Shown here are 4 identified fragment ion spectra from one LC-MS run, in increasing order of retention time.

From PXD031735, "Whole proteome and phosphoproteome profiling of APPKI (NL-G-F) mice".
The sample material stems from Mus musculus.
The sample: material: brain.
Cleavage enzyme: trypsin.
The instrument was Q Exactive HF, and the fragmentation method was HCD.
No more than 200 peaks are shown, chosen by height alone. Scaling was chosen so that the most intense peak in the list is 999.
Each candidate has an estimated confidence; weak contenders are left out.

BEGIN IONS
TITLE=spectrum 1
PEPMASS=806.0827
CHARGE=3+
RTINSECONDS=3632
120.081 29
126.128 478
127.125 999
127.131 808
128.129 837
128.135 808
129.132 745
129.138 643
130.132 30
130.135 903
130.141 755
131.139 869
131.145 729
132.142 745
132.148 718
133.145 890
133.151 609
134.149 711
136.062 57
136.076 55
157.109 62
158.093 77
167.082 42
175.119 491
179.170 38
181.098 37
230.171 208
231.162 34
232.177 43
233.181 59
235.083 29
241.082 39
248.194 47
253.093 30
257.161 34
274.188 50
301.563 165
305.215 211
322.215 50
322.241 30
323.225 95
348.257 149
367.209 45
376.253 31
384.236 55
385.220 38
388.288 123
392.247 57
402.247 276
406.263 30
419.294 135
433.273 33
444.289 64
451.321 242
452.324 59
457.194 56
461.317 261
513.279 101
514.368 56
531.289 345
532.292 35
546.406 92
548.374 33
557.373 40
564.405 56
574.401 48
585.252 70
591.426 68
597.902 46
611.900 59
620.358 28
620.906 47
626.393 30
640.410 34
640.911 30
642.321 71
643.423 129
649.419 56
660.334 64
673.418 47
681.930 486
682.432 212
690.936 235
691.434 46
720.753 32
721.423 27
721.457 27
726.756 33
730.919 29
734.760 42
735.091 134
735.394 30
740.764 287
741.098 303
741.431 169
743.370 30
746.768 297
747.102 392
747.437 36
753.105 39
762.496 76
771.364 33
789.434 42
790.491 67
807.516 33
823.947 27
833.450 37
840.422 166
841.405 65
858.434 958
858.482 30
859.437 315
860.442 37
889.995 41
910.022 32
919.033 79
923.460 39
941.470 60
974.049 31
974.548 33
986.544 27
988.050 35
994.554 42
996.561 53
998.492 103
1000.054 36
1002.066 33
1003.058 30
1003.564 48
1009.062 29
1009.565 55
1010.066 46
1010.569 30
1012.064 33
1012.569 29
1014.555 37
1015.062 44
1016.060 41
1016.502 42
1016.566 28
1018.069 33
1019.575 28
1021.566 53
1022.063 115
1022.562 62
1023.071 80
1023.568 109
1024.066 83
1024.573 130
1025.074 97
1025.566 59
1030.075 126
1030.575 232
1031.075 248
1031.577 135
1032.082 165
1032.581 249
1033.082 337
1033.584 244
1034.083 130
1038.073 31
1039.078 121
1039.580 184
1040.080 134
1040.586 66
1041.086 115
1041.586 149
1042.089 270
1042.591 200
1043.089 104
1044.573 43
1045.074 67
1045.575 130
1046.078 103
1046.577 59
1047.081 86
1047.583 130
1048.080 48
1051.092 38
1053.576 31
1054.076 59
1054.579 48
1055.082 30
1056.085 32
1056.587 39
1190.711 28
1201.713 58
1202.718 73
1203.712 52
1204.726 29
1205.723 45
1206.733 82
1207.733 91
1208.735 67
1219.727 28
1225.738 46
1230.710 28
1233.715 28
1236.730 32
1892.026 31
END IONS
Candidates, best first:
  [+304.2071]-RIS[+79.9663]FK[+304.2071]GT[+79.9663]PTEEQVR (prob. 98%)
Elemental formula: C87[13C]14H170N24[15N]4O35P2 | Theoretical neutral mass: 2415.2210 Da | Intensity explained: 58% | Protein's organism: Mus musculus | Measured neutral mass: 2415.226 Da | Order not fixed by the main ion series: S3-T7, P8-T9
Ion assignments: 120.081 -> imm(F) | 126.128 -> tag reporter | 127.125 -> tag reporter | 127.131 -> tag reporter | 128.129 -> tag reporter | 128.135 -> tag reporter | 129.132 -> tag reporter | 129.138 -> tag reporter | 130.132 -> tag reporter | 130.135 -> tag reporter | 130.141 -> tag reporter | 131.139 -> tag reporter | 131.145 -> tag reporter | 132.142 -> tag reporter | 132.148 -> tag reporter | 133.145 -> tag reporter | 133.151 -> tag reporter | 134.149 -> tag reporter | 157.109 -> y1-H2O | 158.093 -> y1-NH3 | 175.119 -> y1 | 231.162 -> b1^2+ | 257.161 -> y2-NH3 | 274.188 -> y2 | 305.215 -> intact tag | 322.215 -> b3-H3PO4^2+ | 384.236 -> y3-H2O | 385.220 -> y3-NH3 | 402.247 -> y3 | 457.194 -> internal-PTEE | 461.317 -> b1 | 513.279 -> y4-H2O | 531.289 -> y4 | 532.292 -> y4 isotope | 546.406 -> a2 | 557.373 -> b2-NH3 | 574.401 -> b2 | 585.252 -> internal-PTEEQ | 611.900 -> b5-H3PO4^2+ | 640.410 -> b6-H3PO4^2+ | 640.911 -> b6-H3PO4^2+ isotope | 642.321 -> y5-H2O | 643.423 -> b3-H3PO4 | 660.334 -> y5 | 730.919 -> b7-H3PO4^2+ | 743.370 -> y6-H2O | 789.434 -> y11-H3PO4^2+ | 790.491 -> b4-H3PO4 | 840.422 -> y7-H2O | 841.405 -> y7-NH3 | 858.434 -> y7 | 859.437 -> y7 isotope | 860.442 -> y7 2nd isotope | 941.470 -> y8-H3PO4 | 998.492 -> y9-H3PO4

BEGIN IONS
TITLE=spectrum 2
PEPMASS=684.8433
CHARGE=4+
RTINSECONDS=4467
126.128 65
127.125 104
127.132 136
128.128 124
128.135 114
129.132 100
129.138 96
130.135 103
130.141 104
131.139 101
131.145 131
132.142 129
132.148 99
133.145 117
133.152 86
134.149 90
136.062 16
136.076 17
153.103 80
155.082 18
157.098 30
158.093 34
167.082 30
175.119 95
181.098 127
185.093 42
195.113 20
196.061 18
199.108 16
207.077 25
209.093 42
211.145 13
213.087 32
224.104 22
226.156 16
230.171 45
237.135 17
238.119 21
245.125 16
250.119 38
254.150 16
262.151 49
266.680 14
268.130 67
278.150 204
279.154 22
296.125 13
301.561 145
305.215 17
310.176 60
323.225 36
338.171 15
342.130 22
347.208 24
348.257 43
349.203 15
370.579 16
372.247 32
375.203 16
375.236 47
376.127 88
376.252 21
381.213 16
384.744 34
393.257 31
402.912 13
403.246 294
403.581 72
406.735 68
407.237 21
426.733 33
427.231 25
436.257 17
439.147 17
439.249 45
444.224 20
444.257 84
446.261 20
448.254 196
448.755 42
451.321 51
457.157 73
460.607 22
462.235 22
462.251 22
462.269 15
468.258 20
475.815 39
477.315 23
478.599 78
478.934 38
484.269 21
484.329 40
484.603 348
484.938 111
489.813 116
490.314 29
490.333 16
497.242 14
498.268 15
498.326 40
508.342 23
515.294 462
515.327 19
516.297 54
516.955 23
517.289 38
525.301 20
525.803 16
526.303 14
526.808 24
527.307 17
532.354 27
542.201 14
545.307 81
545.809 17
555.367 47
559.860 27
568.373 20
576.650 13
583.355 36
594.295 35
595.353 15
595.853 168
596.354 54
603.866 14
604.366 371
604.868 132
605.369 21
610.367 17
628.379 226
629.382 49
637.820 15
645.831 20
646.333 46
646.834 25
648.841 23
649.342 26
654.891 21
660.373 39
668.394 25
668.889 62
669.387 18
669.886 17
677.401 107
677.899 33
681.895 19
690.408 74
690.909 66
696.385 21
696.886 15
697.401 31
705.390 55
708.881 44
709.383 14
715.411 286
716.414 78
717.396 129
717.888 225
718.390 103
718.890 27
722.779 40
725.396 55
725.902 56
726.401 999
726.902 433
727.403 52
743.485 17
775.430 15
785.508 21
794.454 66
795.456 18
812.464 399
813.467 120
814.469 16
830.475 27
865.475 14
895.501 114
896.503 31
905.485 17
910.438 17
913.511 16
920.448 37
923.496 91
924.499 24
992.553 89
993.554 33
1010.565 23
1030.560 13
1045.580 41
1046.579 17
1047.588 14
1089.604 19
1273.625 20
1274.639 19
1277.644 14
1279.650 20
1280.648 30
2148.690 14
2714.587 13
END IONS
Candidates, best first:
  [+304.2071]-ARPRPLPDEDPPT[+79.9663]PSIAS[+79.9663]LSR (prob. 98%)
Elemental formula: C106[13C]7H189N31[15N]2O41P2 | Theoretical neutral mass: 2735.3370 Da | Intensity explained: 67% | Protein's organism: Mus musculus | Measured neutral mass: 2735.344 Da | Order not fixed by the main ion series: P3-R4, P5-L6, P7-D8, P12-T13, P14-S18
Ion assignments: 126.128 -> tag reporter | 127.125 -> tag reporter | 127.132 -> tag reporter | 128.128 -> tag reporter | 128.135 -> tag reporter | 129.132 -> tag reporter | 129.138 -> tag reporter | 130.135 -> tag reporter | 130.141 -> tag reporter | 131.139 -> tag reporter | 131.145 -> tag reporter | 132.142 -> tag reporter | 132.148 -> tag reporter | 133.145 -> tag reporter | 133.152 -> tag reporter | 134.149 -> tag reporter | 157.098 -> internal-PS-CO | 158.093 -> y1-NH3 | 167.082 -> internal-PS-H2O | 175.119 -> y1 | 185.093 -> internal-PS | 195.113 -> internal-PP | 211.145 -> internal-PL | 213.087 -> internal-PD | 245.125 -> y2-NH3 | 262.151 -> y2 | 266.680 -> b2^2+ | 305.215 -> intact tag | 342.130 -> internal-PDE | 348.257 -> a1 | 375.236 -> y3 | 376.127 -> internal-PPT[+79.9663] | 376.252 -> b1 | 384.744 -> b4-NH3^2+ | 393.257 -> b4^2+ | 403.246 -> b8^3+ | 403.581 -> b8^3+ isotope | 406.735 -> y8-H3PO4^2+ | 407.237 -> y8-H3PO4^2+ isotope | 444.257 -> y4-H3PO4 | 446.261 -> b9^3+ | 457.157 -> internal-PDED | 484.603 -> b10^3+ | 484.938 -> b10^3+ isotope | 489.813 -> b6-NH3^2+ | 490.314 -> b6-NH3^2+ isotope | 497.242 -> y9-H3PO4^2+ | 498.326 -> b6^2+ | 515.294 -> y5-H3PO4 | 515.327 -> b2-NH3 | 516.297 -> y5-H3PO4 isotope | 516.955 -> b11^3+ | 517.289 -> b11^3+ isotope | 532.354 -> b2 | 594.295 -> y11-H3PO4^2+ | 595.853 -> b8-NH3^2+ | 596.354 -> b8-NH3^2+ isotope | 604.366 -> b8^2+ | 604.868 -> b8^2+ isotope | 605.369 -> b8^2+ 2nd isotope | 628.379 -> y6-H3PO4 | 629.382 -> y6-H3PO4 isotope | 660.373 -> b9-NH3^2+ | 668.889 -> b9^2+ | 669.387 -> b9^2+ isotope | 669.886 -> b9^2+ 2nd isotope | 715.411 -> y7-H3PO4 | 716.414 -> y7-H3PO4 isotope | 717.396 -> b10-H2O^2+ | 717.888 -> b10-NH3^2+ | 718.390 -> b10-NH3^2+ isotope | 718.890 -> b10-NH3^2+ 2nd isotope | 726.401 -> b10^2+ | 726.902 -> b10^2+ isotope | 727.403 -> b10^2+ 2nd isotope | 785.508 -> b4 | 812.464 -> y8-H3PO4 | 813.467 -> y8-H3PO4 isotope | 814.469 -> y8-H3PO4 2nd isotope | 910.438 -> y8

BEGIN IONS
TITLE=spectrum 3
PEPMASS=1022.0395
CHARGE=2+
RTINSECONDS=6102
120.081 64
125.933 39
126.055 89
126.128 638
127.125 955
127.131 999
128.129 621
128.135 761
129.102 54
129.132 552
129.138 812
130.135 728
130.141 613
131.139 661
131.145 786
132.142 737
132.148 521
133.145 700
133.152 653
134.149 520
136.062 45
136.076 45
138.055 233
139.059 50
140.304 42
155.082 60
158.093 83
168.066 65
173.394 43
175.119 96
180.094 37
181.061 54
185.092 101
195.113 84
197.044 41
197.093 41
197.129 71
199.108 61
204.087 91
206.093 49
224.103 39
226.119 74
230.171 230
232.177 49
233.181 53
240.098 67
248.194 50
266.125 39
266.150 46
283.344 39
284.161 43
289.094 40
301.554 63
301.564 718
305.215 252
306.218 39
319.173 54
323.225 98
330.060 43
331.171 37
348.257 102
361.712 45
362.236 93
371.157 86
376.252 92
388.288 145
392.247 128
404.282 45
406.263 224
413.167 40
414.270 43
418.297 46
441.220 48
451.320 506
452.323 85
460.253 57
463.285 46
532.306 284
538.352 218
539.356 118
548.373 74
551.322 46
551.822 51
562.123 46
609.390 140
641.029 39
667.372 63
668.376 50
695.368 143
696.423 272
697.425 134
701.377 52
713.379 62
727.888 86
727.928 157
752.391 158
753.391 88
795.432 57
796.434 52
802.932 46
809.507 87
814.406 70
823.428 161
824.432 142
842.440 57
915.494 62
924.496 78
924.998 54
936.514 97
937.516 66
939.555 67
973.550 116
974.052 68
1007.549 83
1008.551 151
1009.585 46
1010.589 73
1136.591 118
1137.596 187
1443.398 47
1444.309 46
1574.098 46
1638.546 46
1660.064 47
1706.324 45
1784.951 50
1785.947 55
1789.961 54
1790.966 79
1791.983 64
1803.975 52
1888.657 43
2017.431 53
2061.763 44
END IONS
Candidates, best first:
  [+304.2071]-TGS[+79.9663]YGALAEISASK[+304.2071] (prob. 99%)
Elemental formula: C74[13C]14H146N17[15N]4O31P | Theoretical neutral mass: 2042.0582 Da | Intensity explained: 68% | Protein's organism: Mus musculus | Measured neutral mass: 2042.064 Da | Order not fixed by the main ion series: S3-L7, A8-E9
Ion assignments: 126.128 -> tag reporter | 127.125 -> tag reporter | 127.131 -> tag reporter | 128.129 -> tag reporter | 128.135 -> tag reporter | 129.132 -> tag reporter | 129.138 -> tag reporter | 130.135 -> tag reporter | 130.141 -> tag reporter | 131.139 -> tag reporter | 131.145 -> tag reporter | 132.142 -> tag reporter | 132.148 -> tag reporter | 133.145 -> tag reporter | 133.152 -> tag reporter | 134.149 -> tag reporter | 136.076 -> imm(Y) | 305.215 -> intact tag | 306.218 -> intact tag isotope | 406.263 -> b1 | 451.320 -> y1 | 452.323 -> y1 isotope | 463.285 -> b2 | 532.306 -> b3-H3PO4 | 538.352 -> y2 | 539.356 -> y2 isotope | 609.390 -> y3 | 695.368 -> b4-H3PO4 | 696.423 -> y4 | 697.425 -> y4 isotope | 752.391 -> b5-H3PO4 | 753.391 -> b5-H3PO4 isotope | 809.507 -> y5 | 823.428 -> b6-H3PO4 | 824.432 -> b6-H3PO4 isotope | 936.514 -> b7-H3PO4 | 937.516 -> b7-H3PO4 isotope | 1007.549 -> b8-H3PO4 | 1009.585 -> y7 | 1136.591 -> b9-H3PO4

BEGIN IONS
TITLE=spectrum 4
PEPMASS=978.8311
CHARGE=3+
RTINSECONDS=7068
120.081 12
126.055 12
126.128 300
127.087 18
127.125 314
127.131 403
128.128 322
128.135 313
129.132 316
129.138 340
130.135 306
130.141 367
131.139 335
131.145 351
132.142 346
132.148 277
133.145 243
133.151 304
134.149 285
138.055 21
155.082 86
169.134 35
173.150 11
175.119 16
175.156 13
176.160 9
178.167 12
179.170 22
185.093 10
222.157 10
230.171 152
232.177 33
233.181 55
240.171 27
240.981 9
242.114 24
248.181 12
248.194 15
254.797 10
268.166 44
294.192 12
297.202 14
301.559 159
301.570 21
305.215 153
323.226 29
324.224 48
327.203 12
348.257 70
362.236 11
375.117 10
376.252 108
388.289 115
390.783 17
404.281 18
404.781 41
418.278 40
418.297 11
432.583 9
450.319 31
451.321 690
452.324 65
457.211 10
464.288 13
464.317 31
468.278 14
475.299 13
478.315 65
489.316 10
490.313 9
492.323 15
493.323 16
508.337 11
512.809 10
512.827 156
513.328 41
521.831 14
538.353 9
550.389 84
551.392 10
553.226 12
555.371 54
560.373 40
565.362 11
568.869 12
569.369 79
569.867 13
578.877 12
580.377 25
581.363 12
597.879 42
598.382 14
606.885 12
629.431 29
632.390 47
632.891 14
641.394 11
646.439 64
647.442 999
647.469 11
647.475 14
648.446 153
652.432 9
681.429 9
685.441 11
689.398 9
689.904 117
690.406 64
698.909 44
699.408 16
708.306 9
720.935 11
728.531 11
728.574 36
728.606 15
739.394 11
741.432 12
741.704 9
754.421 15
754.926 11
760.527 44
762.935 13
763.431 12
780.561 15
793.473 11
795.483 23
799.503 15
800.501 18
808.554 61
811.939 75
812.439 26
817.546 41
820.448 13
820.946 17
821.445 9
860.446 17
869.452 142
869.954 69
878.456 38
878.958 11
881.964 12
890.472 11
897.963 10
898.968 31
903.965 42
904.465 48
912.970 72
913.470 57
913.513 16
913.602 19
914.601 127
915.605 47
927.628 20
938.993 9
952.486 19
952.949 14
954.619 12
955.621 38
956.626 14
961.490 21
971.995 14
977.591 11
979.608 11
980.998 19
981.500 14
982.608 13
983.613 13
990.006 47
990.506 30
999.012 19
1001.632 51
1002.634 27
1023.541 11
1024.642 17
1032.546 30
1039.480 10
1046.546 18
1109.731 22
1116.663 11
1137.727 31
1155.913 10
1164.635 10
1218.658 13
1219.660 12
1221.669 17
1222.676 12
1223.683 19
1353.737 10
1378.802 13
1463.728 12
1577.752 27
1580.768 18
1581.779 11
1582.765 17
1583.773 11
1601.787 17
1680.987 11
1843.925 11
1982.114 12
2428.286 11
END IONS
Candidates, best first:
  [+304.2071]-AK[+304.2071]FS[+79.9663]IGSDEDDS[+79.9663]PGLPVK[+304.2071] (prob. 98%)
Elemental formula: C105[13C]21H205N23[15N]6O45P2 | Theoretical neutral mass: 2933.4646 Da | Intensity explained: 73% | Protein's organism: Mus musculus | Measured neutral mass: 2933.471 Da | Order not fixed by the main ion series: S4-S12
Ion assignments: 120.081 -> imm(F) | 126.128 -> tag reporter | 127.087 -> internal-PG-CO | 127.125 -> tag reporter | 127.131 -> tag reporter | 128.128 -> tag reporter | 128.135 -> tag reporter | 129.132 -> tag reporter | 129.138 -> tag reporter | 130.135 -> tag reporter | 130.141 -> tag reporter | 131.139 -> tag reporter | 131.145 -> tag reporter | 132.142 -> tag reporter | 132.148 -> tag reporter | 133.145 -> tag reporter | 133.151 -> tag reporter | 134.149 -> tag reporter | 155.082 -> internal-PG | 268.166 -> internal-PGL | 305.215 -> intact tag | 324.224 -> y3^2+ | 348.257 -> a1 | 376.252 -> b1 | 404.781 -> b2^2+ | 451.321 -> y1 | 452.324 -> y1 isotope | 464.288 -> internal-PGLPV | 478.315 -> b3^2+ | 512.827 -> b4-H3PO4^2+ | 513.328 -> b4-H3PO4^2+ isotope | 550.389 -> y2 | 551.392 -> y2 isotope | 569.369 -> b5-H3PO4^2+ | 569.867 -> b5-H3PO4^2+ isotope | 580.377 -> internal-K[+304.2071]F | 597.879 -> b6-H3PO4^2+ | 598.382 -> b6-H3PO4^2+ isotope | 629.431 -> y3-H2O | 641.394 -> b7-H3PO4^2+ | 647.442 -> y3 | 648.446 -> y3 isotope | 698.909 -> b8-H3PO4^2+ | 699.408 -> b8-H3PO4^2+ isotope | 760.527 -> y4 | 780.561 -> a2 | 808.554 -> b2 | 817.546 -> y5 | 820.946 -> b10-H3PO4^2+ | 821.445 -> b10-H3PO4^2+ isotope | 878.456 -> b11-H3PO4^2+ | 878.958 -> b11-H3PO4^2+ isotope | 914.601 -> y6 | 915.605 -> y6 isotope | 927.628 -> a3 | 955.621 -> b3 | 956.626 -> b3 isotope | 983.613 -> y7-H3PO4 | 1024.642 -> b4-H3PO4 | 1137.727 -> b5-H3PO4 | 1601.787 -> y13-H3PO4